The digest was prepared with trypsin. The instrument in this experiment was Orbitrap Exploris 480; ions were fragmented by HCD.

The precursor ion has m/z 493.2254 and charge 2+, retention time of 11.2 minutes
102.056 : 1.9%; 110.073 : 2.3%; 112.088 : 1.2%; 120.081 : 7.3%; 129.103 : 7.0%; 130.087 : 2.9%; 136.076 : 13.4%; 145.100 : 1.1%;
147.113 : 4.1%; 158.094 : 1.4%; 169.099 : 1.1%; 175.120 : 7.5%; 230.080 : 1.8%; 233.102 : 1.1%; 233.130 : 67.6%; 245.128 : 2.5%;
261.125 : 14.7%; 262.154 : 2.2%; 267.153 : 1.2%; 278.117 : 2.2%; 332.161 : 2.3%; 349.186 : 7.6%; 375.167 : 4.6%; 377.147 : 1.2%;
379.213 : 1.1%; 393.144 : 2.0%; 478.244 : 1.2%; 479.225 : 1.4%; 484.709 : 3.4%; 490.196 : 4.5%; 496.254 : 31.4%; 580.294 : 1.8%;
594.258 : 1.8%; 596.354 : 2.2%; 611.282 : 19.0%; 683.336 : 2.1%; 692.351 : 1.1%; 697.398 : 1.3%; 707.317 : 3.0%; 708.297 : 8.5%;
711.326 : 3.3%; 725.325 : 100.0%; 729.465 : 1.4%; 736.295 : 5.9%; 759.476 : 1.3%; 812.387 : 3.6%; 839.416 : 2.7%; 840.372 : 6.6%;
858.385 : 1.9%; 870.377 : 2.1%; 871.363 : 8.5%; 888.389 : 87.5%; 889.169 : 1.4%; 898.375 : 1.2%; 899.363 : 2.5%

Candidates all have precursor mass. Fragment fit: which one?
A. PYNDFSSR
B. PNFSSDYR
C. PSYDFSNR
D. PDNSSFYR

The answer is PYNDFSSR, option A. Matched b and y ions: 10 for A, 2 for B, 2 for C and 2 for D.

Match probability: 99%
Annotation:
mz,ion
175.120,y1+ +R
262.154,y2+ +S
349.186,y3+ +S
496.254,y4+ +F
611.282,y5+ +D
725.325,y6+ +N
888.389,y7+ +Y
261.125,b2+ +PY
375.167,b3+ +N
490.196,b4+ +D
158.094,y1-NH3+
245.128,y2-NH3+
332.161,y3-NH3+
478.244,y4-H2O+
479.225,y4-NH3+
594.258,y5-NH3+
707.317,y6-H2O+
708.297,y6-NH3+
870.377,y7-H2O+
871.363,y7-NH3+
233.130,a2+
484.709,prec-NH3++
230.080,internal ND
278.117,internal YN
377.147,internal NDF
393.144,internal YND
112.088,imm R-NH3
120.081,imm F
136.076,imm Y